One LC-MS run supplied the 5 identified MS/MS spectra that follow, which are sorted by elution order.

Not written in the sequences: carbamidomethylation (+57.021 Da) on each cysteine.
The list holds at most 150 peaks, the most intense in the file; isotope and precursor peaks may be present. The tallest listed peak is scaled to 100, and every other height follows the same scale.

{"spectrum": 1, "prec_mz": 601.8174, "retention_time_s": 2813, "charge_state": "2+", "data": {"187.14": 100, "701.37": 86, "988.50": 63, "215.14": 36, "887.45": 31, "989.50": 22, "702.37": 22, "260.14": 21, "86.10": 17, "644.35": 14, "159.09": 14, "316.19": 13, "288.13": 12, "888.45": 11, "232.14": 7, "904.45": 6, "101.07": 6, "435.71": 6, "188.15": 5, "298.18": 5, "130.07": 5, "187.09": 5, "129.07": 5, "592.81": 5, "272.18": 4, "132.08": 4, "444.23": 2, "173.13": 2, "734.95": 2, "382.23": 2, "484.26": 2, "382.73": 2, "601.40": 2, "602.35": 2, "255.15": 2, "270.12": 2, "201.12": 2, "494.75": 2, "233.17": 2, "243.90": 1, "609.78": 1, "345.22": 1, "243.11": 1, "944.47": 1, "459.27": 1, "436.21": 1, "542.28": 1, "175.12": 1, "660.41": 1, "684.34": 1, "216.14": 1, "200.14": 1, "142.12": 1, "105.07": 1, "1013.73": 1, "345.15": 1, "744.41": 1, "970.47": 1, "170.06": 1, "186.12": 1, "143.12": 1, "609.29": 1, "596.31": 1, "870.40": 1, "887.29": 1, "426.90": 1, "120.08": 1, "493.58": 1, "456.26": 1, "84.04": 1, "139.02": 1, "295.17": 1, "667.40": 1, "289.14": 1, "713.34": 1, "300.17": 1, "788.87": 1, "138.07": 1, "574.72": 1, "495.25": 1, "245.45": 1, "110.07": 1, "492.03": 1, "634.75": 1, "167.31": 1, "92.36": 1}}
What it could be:
#1 TITWGGQNIGR (prob. 99%)
Mods: none
Calculated monoisotopic mass: 1201.6204 Da
Precursor neutral mass: 1201.620 Da
Annotated peaks:
84.04,immonium Q-NH3
86.10,immonium L/I
101.07,immonium Q
159.09,immonium W
175.12,y1
187.14,a2
188.15,a2 iso1
215.14,b2
216.14,b2 iso1
232.14,y2
243.11,internal QN
260.14,internal TW-CO
270.12,internal TW-H2O
288.13,internal TW
289.14,internal TW iso1
298.18,b3-H2O
316.19,b3
345.15,internal TWG
345.22,y3
435.71,y8-NH3 2+
436.21,y8-NH3 2+ iso1
444.23,y8 2+
459.27,y4
484.26,b4-H2O
494.75,y9 2+
495.25,y9 2+ iso1
542.28,y10-H2O 2+
592.81,precursor-H2O 2+
644.35,y6
684.34,y7-NH3
701.37,y7
702.37,y7 iso1
887.45,y8
888.45,y8 iso1
988.50,y9
989.50,y9 iso1

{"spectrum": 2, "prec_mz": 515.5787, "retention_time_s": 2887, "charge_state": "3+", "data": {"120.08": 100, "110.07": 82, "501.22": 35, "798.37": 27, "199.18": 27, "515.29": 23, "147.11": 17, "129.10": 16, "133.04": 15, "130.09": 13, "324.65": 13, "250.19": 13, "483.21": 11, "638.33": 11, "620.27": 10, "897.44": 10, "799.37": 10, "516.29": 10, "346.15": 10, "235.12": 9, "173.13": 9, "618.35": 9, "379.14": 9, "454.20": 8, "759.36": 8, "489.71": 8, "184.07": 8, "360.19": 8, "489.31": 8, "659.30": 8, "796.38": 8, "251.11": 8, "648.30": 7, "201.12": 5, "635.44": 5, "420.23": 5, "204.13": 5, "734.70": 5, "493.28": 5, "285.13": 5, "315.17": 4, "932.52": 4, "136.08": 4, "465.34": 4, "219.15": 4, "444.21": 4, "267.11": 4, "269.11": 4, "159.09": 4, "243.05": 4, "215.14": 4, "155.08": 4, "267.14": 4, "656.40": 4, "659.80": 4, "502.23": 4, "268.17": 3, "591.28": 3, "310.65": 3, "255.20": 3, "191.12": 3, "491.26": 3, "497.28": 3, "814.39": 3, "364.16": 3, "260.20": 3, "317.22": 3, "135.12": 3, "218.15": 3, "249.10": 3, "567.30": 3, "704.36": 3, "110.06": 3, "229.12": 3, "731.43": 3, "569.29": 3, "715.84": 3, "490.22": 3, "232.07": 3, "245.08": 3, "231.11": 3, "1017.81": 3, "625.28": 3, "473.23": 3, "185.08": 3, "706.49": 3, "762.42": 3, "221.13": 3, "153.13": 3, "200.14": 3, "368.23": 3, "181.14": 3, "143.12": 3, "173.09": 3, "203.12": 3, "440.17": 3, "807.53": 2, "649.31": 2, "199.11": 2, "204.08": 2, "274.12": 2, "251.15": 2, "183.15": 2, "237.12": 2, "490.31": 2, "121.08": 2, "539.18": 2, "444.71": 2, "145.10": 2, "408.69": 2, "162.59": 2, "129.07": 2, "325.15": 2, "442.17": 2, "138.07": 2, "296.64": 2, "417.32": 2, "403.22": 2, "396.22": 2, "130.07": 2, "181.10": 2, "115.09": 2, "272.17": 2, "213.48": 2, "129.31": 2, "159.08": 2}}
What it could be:
#1 HPEHFVCAFCLK (prob. 99%)
Mods: only the fixed ones
Calculated monoisotopic mass: 1543.7064 Da
Precursor neutral mass: 1543.714 Da
Annotated peaks:
110.07,immonium H
120.08,immonium F
121.08,immonium F iso1
129.10,y1-H2O
130.09,y1-NH3
133.04,immonium C(cam)
147.11,y1
204.08,internal CA-CO
232.07,internal CA
235.12,b2
249.10,internal EH-H2O
251.11,b4 2+
260.20,y2
267.11,internal EH
274.12,internal CL
285.13,internal HF
324.65,b5 2+
325.15,b5 2+ iso1
346.15,b3-H2O
364.16,b3
379.14,internal CAF
420.23,y3
454.20,b7 2+
473.23,a4
483.21,b4-H2O
489.71,b8 2+
490.22,b8 2+ iso1
501.22,b4
502.23,b4 iso1
539.18,internal CAFC
567.30,y4
591.28,y9 2+
638.33,y5
648.30,b5
649.31,b5 iso1
798.37,y6
799.37,y6 iso1
897.44,y7

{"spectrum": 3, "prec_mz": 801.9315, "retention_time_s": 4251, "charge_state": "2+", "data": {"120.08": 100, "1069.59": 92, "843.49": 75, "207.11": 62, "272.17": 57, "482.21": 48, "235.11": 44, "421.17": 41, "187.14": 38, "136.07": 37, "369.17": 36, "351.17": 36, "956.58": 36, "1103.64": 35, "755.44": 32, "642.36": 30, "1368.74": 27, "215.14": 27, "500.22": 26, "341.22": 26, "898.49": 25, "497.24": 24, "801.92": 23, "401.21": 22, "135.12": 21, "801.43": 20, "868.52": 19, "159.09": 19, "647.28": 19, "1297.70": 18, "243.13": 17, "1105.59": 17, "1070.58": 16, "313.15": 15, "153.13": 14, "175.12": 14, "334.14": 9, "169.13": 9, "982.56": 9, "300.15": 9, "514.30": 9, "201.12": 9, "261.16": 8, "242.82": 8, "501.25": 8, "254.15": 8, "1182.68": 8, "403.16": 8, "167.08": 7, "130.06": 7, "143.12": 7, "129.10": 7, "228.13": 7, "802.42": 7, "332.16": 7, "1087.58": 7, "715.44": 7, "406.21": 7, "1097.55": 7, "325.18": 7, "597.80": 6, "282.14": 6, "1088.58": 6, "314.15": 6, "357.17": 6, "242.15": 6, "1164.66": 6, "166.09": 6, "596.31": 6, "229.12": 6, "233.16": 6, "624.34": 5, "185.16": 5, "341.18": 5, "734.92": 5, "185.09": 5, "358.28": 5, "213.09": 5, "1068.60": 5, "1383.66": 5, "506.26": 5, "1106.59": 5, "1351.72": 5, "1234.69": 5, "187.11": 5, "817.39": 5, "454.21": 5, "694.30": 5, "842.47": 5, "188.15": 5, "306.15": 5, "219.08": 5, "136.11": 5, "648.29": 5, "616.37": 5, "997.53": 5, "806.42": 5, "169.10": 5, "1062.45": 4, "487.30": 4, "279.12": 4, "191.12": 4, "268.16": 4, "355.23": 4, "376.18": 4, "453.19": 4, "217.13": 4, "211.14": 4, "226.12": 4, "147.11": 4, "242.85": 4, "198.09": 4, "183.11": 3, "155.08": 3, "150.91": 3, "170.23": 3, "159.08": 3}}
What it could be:
#1 SFADISNLLQIEPR (prob. 99%)
Mods: none
Calculated monoisotopic mass: 1601.8413 Da
Precursor neutral mass: 1601.848 Da
Annotated peaks:
120.08,immonium F
175.12,y1
207.11,a2
235.11,b2
272.17,y2
300.15,internal ADI
306.15,b3
334.14,internal FAD
341.22,internal NLL
355.23,internal LLQ
401.21,y3
403.16,b4-H2O
421.17,b4
514.30,y4
624.34,y5-H2O
642.36,y5
755.44,y6
801.92,precursor 2+
802.42,precursor 2+ iso1
868.52,y7
982.56,y8
1069.59,y9
1164.66,y10-H2O
1182.68,y10
1297.70,y11
1351.72,y12-NH3
1368.74,y12

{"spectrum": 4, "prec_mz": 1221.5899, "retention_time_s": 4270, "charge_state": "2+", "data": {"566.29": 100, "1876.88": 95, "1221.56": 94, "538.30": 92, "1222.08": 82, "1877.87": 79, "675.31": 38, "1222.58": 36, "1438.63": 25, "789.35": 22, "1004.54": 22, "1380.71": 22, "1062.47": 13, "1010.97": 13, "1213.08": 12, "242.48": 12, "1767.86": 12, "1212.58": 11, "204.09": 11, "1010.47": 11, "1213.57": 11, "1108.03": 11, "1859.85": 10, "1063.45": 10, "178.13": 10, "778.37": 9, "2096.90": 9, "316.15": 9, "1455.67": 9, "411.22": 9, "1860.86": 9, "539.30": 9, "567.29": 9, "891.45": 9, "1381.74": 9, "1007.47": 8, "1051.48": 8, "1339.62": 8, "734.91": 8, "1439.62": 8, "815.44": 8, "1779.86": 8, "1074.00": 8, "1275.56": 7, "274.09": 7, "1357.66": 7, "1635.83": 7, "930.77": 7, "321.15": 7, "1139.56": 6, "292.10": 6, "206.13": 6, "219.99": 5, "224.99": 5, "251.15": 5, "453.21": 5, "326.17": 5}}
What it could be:
#1 LDSLHPDLIYNVSWNHN[+0.9840]GSLF (prob. 99%)
Mods: deamidation on N17
Calculated monoisotopic mass: 2441.1652 Da
Precursor neutral mass: 2441.165 Da
Annotated peaks:
251.15,internal LH
316.15,b3
326.17,internal PDL
411.22,b4-H2O
453.21,internal DSLH
538.30,a5
539.30,a5 iso1
566.29,b5
567.29,b5 iso1
675.31,y6
778.37,b7
789.35,y7
891.45,b8
1004.54,b9
1007.47,y17 2+
1010.47,b17 2+
1010.97,b17 2+ iso1
1062.47,y9
1074.00,b19-NH3 2+
1212.58,precursor-H2O 2+
1213.08,precursor-H2O 2+ iso1
1213.57,precursor-H2O 2+ iso2
1275.56,y11
1380.71,b12
1438.63,y12
1439.62,y12 iso1
1635.83,b14-H2O
1767.86,b15
1859.85,y16-NH3
1860.86,y16-NH3 iso1
1876.88,y16
1877.87,y16 iso1

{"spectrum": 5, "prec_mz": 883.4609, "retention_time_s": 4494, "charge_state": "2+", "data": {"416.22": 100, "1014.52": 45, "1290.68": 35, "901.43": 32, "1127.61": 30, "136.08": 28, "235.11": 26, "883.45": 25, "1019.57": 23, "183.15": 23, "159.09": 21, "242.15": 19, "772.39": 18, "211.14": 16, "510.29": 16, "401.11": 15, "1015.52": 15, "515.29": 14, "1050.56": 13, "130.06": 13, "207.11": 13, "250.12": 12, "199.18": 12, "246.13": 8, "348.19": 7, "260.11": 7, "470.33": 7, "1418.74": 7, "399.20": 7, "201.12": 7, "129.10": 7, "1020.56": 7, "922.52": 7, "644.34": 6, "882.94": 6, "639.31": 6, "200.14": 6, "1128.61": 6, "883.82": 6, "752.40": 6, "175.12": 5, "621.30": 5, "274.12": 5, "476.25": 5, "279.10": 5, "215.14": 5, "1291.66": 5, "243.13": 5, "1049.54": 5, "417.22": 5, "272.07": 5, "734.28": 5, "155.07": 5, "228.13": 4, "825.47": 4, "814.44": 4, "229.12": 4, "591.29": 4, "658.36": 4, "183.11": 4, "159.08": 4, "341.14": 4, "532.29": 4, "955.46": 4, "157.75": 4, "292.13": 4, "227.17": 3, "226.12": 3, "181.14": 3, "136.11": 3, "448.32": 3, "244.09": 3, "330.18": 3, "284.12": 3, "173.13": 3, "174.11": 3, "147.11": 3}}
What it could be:
#1 SFIQYLLEQEVPGSR (prob. 99%)
Mods: none
Calculated monoisotopic mass: 1764.9046 Da
Precursor neutral mass: 1764.907 Da
Annotated peaks:
136.08,immonium Y
175.12,y1
199.18,internal LL-CO
201.12,internal EV-CO
207.11,a2
215.14,internal LE-CO
227.17,internal LL
229.12,internal EV
235.11,b2
242.15,internal IQ
243.13,internal LE
292.13,internal QY
330.18,b3-H2O
348.19,b3
399.20,y4-NH3
416.22,y4
417.22,y4 iso1
476.25,b4
515.29,y5
621.30,b5-H2O
639.31,b5
644.34,y6
752.40,b6
772.39,y7
901.43,y8
1014.52,y9
1015.52,y9 iso1
1127.61,y10
1128.61,y10 iso1
1290.68,y11
1418.74,y12

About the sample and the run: The sample was taken from Homo sapiens. Steady-state SILAC comparison of autophagy-deficient (Atg5 knockout) and wild-type primary human fibroblasts. Heavy-labeled wild-type cells with vector were mixed 1:1 with unlabeled Atg5-/- cells from quiescent cultures, then fractionated and analyzed by LC-MS/MS. Fragmentation technique: HCD.